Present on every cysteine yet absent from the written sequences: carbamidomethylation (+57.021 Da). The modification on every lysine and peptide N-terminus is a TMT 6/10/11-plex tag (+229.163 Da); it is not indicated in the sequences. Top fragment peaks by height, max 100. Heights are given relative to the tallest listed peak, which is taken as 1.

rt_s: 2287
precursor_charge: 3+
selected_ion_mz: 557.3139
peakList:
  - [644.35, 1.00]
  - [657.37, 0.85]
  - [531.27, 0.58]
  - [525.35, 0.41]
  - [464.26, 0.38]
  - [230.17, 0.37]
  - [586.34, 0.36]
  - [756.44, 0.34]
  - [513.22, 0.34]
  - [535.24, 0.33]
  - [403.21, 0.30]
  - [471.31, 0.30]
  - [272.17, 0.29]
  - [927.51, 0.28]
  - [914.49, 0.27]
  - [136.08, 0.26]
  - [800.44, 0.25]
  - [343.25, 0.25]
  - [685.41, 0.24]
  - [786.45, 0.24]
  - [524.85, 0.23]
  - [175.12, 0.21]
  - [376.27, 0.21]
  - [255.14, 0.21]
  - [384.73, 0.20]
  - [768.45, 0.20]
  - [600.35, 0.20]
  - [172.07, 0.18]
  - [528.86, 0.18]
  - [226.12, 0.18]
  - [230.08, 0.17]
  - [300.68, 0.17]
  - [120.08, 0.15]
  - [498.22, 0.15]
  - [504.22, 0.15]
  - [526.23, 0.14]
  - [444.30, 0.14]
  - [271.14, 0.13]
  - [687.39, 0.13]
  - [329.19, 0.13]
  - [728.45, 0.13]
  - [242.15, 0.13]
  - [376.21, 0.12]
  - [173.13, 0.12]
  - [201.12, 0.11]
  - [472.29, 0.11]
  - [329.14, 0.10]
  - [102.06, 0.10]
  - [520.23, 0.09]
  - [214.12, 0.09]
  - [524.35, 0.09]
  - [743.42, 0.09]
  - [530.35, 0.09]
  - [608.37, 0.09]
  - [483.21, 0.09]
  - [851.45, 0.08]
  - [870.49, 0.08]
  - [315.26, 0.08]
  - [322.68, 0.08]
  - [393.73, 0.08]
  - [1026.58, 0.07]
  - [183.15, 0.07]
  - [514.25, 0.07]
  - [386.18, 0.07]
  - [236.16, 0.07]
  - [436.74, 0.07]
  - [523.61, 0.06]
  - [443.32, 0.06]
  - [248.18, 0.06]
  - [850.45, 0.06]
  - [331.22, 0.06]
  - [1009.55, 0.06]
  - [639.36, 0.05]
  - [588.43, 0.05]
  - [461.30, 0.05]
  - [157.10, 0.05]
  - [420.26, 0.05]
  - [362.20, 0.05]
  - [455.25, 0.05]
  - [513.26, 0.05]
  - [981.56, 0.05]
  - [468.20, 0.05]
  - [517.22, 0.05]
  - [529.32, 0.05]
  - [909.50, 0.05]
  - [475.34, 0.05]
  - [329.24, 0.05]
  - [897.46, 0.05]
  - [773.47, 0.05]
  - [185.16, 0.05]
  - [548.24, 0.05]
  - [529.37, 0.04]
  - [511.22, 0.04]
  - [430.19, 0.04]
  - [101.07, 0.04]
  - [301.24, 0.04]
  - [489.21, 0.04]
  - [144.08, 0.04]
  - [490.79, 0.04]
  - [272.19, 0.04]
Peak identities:
- Q immonium, 101.07
- E immonium, 102.06
- internal-NG-CO, 144.08
- internal-GV, 157.10
- internal-NG, 172.07
- y1+, 175.12
- internal-VN, 214.12
- tag ion, 230.17
- internal-IQ, 242.15
- y2-NH3+, 255.14
- internal-GVN, 271.14
- y2+, 272.17
- a1+, 315.26
- y5++, 322.68
- b1+, 343.25
- y3-NH3+, 386.18
- y3+, 403.21
- b2+, 471.31
- y4-H2O+, 513.26
- y4-NH3+, 514.25
- y4+, 531.27
- b3+, 600.35
- b4-H2O+, 639.36
- y5+, 644.35
- b4+, 657.37
- a5+, 728.45
- y6+, 743.42
- b5+, 756.44
- y7+, 800.44
- b6+, 870.49
- y8-NH3+, 897.46
- b7-H2O+, 909.50
- y8+, 914.49
- b7+, 927.51
- b8-NH3+, 1009.55
- b8+, 1026.58
Interpretation: IQEGVNGVIQMPR
Probability correct: 99%
Molecular formula: C69[13C]4H125N20[15N]O21S; Monoisotopic mass: 1668.9184 Da; Mass error: +0.9 ppm; Explained intensity: 49%; Bonds covered: 12 of 12; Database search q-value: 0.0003; Protein match: Acetyl-coenzyme A carboxylase carboxyl transferase subunits beta/alpha (DQK91_13290, A0A6P1ZHS4); Location: 637-649; Taxon: Oceanidesulfovibrio marinus; Observed mass: 1668.920 Da; Stretches of unproven order: none

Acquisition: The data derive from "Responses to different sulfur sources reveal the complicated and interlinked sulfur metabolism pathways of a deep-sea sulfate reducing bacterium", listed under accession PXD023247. The sample originates from Oceanidesulfovibrio marinus. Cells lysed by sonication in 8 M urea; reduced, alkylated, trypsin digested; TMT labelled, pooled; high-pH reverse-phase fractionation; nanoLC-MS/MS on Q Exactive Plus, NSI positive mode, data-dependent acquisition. Sample conditions: run type: fraction series; strain: CS1; material: cells. The sample was digested using trypsin. Instrument used: Q Exactive Plus. Fragmentation used: HCD.